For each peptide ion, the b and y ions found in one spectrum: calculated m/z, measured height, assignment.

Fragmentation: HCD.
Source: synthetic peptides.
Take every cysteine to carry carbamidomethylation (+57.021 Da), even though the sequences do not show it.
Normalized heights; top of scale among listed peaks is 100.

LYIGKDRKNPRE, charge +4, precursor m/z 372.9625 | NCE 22
267.1559/3 "y6^3"
277.1547/8 "b2"
367.2037/10 "y9^3"
400.2303/2 "y6^2"
404.8984/79 "y10^3"
457.7438/3 "y7^2"
459.2529/100 "y11^3"
521.7913/2 "y8^2"
550.3020/31 "y9^2"
606.8440/3 "y10^2"

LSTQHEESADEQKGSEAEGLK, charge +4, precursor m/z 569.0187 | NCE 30
147.1128/6 "y1"
201.1234/11 "b2"
317.2183/6 "y3"
459.7482/5 "y9^2"
517.2980/3 "y5"
523.7775/3 "y10^2"
588.2988/5 "y11^2"
615.2817/14 "y17^3"
645.8123/8 "y12^2"
657.9678/3 "y18^3"
681.3308/3 "y13^2"
691.6504/37 "y19^3"
709.6539/6 "b20^3"
720.6611/100 "y20^3"
724.8468/11 "y14^2"
733.3727/4 "y7"
789.3681/9 "y15^2"
790.3941/26 "y8"
853.8894/10 "y16^2"
918.4891/6 "y9"
922.4189/17 "y17^2"

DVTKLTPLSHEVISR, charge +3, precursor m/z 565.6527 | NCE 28
175.1190/7 "y1"
215.1026/32 "b2"
262.1510/6 "y2"
316.1503/14 "b3"
329.6921/1 "b6^2"
370.7061/58 "y6^2"
375.2350/15 "y3"
378.2185/6 "b7^2"
414.2221/31 "y7^2"
444.2453/3 "b4"
470.7642/4 "y8^2"
474.3035/44 "y4"
478.2766/2 "b9^2"
519.2905/100 "y9^2"
546.8060/17 "b10^2"
557.3293/15 "b5"
569.8144/82 "y10^2"
603.3461/61 "y5"
611.3273/30 "b11^2"
626.3564/67 "y11^2"
658.3770/20 "b6"
660.8615/8 "b12^2"
690.4039/39 "y12^2"
717.4036/4 "b13^2"
740.4050/17 "y6"
740.9277/55 "y13^2"
827.4370/22 "y7"
868.5139/7 "b8"
940.5211/3 "y8"
955.5459/10 "b9"
1037.5739/17 "y9"
1138.6215/4 "y10"
1251.7056/3 "y11"

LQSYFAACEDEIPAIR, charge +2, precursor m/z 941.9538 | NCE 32
175.1190/26 "y1"
242.1499/57 "b2"
329.1819/15 "b3"
456.2929/100 "y4"
569.3770/24 "y5"
698.4196/33 "y6"
813.4465/19 "y7"
942.4891/26 "y8"
1102.5198/50 "y9"
1173.5569/63 "y10"
1244.5940/64 "y11"
1391.6624/58 "y12"
1554.7257/14 "y13"
1641.7577/46 "y14"

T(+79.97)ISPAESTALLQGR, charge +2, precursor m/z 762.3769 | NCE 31
175.1190/4 "y1"
232.1404/15 "y2"
295.1053/14 "b2"
360.1990/20 "y3"
382.1374/7 "b3"
473.2831/25 "y4"
571.8118/63 "y11^2"
586.3671/20 "y5"
615.3279/18 "y12^2"
657.4042/23 "y6"
758.4519/26 "y7"
845.4839/70 "y8"
974.5266/47 "y9"
1045.5636/51 "y10"
1142.6165/100 "y11"
1229.6484/23 "y12"

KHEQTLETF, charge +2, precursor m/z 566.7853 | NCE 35
166.0863/100 "y1"
266.1612/17 "b2"
267.1339/91 "y2"
312.6586/5 "b5^2"
369.2007/9 "b6^2"
396.1765/3 "y3"
433.7220/13 "b7^2"
484.2458/10 "b8^2"
523.2623/6 "b4"
610.3083/1 "y5"
624.3100/14 "b5"
737.3940/18 "b6"
738.3668/7 "y6"
866.4366/30 "b7"
967.4843/8 "b8"

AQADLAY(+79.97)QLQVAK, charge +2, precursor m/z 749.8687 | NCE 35
136.0737/2 "Imm-Y"
147.1128/14 "y1"
200.1030/100 "b2"
218.1499/24 "y2"
271.1401/19 "b3"
317.2183/18 "y3"
386.1670/12 "b4"
445.2769/26 "y4"
499.2511/3 "b5"
500.7468/2 "y8^2"
557.2888/4 "y9^2"
558.3610/23 "y5"
570.2882/1 "b6"
686.4196/12 "y6"
813.3179/2 "b7"
929.4492/35 "y7"
941.3765/1 "b8"
1000.4863/45 "y8"
1113.5704/20 "y9"
1228.5973/14 "y10"
1299.6344/20 "y11"

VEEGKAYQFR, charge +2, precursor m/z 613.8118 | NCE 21
499.7563/3 "y8^2"
564.2776/1 "y9^2"
613.3093/7 "y4"
614.3144/100 "b6"
684.3464/2 "y5"

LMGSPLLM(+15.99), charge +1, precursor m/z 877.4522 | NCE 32
166.0532/13 "y1"
245.1318/5 "b2"
279.1373/47 "y2"
389.1853/8 "b4"
486.2381/11 "b5"
489.2741/100 "y4"
576.3062/5 "y5"
599.3221/19 "b6"
712.4062/5 "b7"

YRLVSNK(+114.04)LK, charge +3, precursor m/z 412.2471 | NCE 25
147.1128/30 "y1"
217.1315/3 "b3^2"
251.6710/3 "y3^2"
260.1969/67 "y2"
266.6657/9 "b4^2"
308.6925/3 "y4^2"
310.1818/17 "b5^2"
320.1717/24 "b2"
352.2085/8 "y5^2"
433.2558/100 "b3"
488.2722/27 "b7^2"
502.3347/44 "y3"
532.3242/72 "b4"
536.3353/6 "y8^2"
544.8142/3 "b8^2"
616.3777/40 "y4"
619.3562/24 "b5"
703.4097/59 "y5"
733.3992/15 "b6"
975.5370/2 "b7"

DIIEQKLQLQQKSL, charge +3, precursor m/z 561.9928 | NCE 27
132.1019/8 "y1"
219.1339/4 "y2"
229.1183/38 "b2"
342.2024/7 "b3"
347.2289/7 "y3"
471.2449/1 "b4"
475.2875/4 "y4"
543.3375/6 "y9^2"
603.3461/4 "y5"
607.3668/21 "y10^2"
671.8881/51 "y11^2"
716.4301/7 "y6"
728.4301/100 "y12^2"
844.4887/4 "y7"
957.5728/4 "y8"
968.5411/1 "b8"
1085.6677/3 "y9"

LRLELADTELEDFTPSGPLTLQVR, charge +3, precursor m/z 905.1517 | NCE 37
175.1190/12 "y1"
270.1924/4 "b2"
274.1874/5 "y2"
383.2765/1 "b3"
402.2459/7 "y3"
406.2372/1 "b7^2"
413.7609/4 "y7^2"
442.2716/2 "y8^2"
456.7611/5 "b8^2"
512.3191/8 "b4"
515.3300/11 "y4"
521.2824/4 "b9^2"
534.3140/13 "y10^2"
584.8379/2 "y11^2"
616.3777/16 "y5"
625.4032/9 "b5"
696.4403/11 "b6"
729.4617/5 "y6"
811.4672/33 "b7"
826.5145/20 "y7"
883.5359/24 "y8"
912.5149/9 "b8"
970.5680/27 "y9"
1041.5575/43 "b9"
1067.6207/100 "y10"
1154.6416/7 "b10"
1168.6685/11 "y11"
1283.6842/7 "b11"
1315.7368/3 "y12"
1398.7111/25 "b12"
1430.7638/2 "y13"
1545.7795/2 "b13"
1559.8064/1 "y14"
1646.8271/2 "b14"

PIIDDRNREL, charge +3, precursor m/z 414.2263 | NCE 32
132.1019/7 "y1"
211.1441/10 "b2"
344.1985/18 "y5^2"
401.7119/78 "y6^2"
417.2456/1 "y3"
439.2551/4 "b4"
459.2254/34 "y7^2"
515.7675/100 "y8^2"
531.2885/3 "y4"
572.3094/92 "y9^2"